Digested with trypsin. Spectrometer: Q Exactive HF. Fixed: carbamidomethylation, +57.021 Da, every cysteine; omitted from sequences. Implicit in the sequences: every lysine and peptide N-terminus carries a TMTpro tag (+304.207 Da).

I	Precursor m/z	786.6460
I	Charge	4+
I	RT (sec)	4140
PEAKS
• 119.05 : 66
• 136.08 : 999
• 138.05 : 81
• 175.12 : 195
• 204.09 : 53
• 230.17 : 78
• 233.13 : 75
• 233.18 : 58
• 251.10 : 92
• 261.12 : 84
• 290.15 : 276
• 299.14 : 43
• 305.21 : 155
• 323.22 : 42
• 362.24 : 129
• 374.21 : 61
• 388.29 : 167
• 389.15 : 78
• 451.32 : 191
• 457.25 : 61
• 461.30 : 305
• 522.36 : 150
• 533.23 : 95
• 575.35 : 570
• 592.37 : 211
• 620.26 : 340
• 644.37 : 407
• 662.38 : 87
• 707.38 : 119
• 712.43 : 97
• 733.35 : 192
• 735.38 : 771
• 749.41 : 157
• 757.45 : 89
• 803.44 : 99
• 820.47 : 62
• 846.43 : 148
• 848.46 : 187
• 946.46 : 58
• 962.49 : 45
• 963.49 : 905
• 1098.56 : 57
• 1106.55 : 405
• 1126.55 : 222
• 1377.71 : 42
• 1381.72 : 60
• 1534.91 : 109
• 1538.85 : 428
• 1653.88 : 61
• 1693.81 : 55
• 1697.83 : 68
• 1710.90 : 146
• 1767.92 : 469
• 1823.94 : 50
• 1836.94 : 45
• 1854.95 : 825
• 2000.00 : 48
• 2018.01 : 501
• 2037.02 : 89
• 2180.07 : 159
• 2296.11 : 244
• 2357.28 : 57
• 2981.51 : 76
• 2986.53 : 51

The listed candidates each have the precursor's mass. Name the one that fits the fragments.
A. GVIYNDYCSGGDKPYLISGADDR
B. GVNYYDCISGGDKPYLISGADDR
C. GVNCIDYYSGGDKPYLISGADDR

Candidate C, GVNCIDYYSGGDKPYLISGADDR.

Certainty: 99%
Interpreted peaks:
- y1 +R, 175.12
- y2 +D, 290.15
- y5 +GAD, 533.23
- y6 +S, 620.26
- y7 +I, 733.35
- y8 +L, 846.43
- y10 +PY, 1106.55
- y11 +K, 1538.85
- y12 +D, 1653.88
- y13 +G, 1710.90
- y14 +G, 1767.92
- y15 +S, 1854.95
- y16 +Y, 2018.01
- y18 +DY, 2296.11
- b1 +G, 362.24
- b2 +V, 461.30
- b3 +N, 575.35
- b4 +C, 735.38
- b5 +I, 848.46
- b6 +D, 963.49
- b7 +Y, 1126.55
- y15-H2O, 1836.94
- y16-H2O, 2000.00
- b6-NH3, 946.46
- a4, 707.38
- a5, 820.47
- a7, 1098.56
- internal-PY-CO, 233.13
- internal-YS, 251.10
- internal-PY, 261.12
- internal-PYL, 374.21
- internal-CID, 389.15
- internal-GGDK, 662.38
- imm(Y), 136.08
- intact tag, 305.21